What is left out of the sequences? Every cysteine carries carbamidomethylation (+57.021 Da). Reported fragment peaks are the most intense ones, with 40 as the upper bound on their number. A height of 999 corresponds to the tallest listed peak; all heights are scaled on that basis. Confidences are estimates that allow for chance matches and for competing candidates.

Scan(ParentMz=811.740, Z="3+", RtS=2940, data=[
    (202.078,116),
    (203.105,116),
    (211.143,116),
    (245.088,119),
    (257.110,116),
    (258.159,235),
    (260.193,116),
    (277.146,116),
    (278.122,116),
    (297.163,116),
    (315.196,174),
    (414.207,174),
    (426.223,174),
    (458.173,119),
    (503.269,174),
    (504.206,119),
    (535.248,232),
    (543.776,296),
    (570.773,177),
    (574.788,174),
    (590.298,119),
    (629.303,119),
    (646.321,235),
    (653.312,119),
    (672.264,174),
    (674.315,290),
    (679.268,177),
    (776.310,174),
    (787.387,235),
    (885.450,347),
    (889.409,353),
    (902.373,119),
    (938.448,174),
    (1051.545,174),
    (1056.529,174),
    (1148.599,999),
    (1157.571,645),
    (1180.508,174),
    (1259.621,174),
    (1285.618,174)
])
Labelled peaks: 260.193 -> y2; 426.223 -> y7^2+; 938.448 -> y8; 1051.545 -> y9; 1148.599 -> y10; 674.315 -> b5; 787.387 -> b6; 1157.571 -> b11; 1285.618 -> b12; 1259.621 -> y11-NH3; 414.207 -> b7-NH3^2+; 535.248 -> b10-NH3^2+; 570.773 -> b11-NH3^2+; 258.159 -> a2; 646.321 -> a5; 211.143 -> int. PI
Potential peptides:
1. WVNHHLGNAGAQPISNFSQDIK 0.90
Mods: none
Measured neutral mass: 2432.198 Da

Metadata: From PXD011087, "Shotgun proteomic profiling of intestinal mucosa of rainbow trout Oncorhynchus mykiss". The sample was prepared from Oncorhynchus mykiss. Experimental condition: material: posterior intestinal mucosa; treatment: Yersinia ruckeri biotype 2 (A7959-11) bath exposure; time: 3 days post exposure; extract: FASP tryptic digest. The enzyme used for digestion was trypsin. The mass spectrometer used for acquisition was TripleTOF 5600.